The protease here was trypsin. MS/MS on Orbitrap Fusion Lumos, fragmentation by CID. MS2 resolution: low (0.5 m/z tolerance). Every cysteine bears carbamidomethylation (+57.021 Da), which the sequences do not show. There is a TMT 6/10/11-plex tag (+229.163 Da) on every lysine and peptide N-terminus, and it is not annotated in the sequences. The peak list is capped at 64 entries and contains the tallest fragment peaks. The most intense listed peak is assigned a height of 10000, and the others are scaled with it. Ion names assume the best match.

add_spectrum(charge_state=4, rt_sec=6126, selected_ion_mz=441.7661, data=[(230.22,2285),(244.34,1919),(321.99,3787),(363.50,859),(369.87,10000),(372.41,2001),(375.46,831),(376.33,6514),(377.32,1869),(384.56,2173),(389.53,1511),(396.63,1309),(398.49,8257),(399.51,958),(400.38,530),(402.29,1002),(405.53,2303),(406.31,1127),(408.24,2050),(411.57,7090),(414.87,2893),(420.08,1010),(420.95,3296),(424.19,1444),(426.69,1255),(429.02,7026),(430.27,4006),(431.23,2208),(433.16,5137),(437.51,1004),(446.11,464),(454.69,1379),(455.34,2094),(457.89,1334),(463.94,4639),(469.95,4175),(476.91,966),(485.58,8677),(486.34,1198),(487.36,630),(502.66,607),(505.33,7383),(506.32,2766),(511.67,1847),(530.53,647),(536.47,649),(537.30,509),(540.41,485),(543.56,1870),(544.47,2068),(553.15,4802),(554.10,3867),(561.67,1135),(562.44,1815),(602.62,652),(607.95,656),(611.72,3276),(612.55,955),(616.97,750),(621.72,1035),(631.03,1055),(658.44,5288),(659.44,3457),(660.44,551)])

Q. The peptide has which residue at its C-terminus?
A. Lysine, K.

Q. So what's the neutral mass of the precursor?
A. It is 1763.035 Da, since (m/z − 1.00728) × 4 gives that value.

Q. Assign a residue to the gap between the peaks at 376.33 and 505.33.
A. The difference is 129.00, which corresponds to glutamate (E), residue mass 129.04.

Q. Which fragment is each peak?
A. 369.87 [y7^3] | 376.33 [y1] | 377.32 [y1 isotope] | 398.49 [b5^2] | 420.95 [b9^3] | 429.02 [y5^2] | 430.27 [b2] | 437.51 [p-18^4] | 463.94 [b10^3] | 485.58 [y6^2] | 505.33 [y2] | 506.32 [y2 isotope] | 511.67 [b7^2] | 611.72 [y8^2] | 658.44 [b4]

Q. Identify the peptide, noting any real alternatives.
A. SIIDHLLTHEK, high, 99%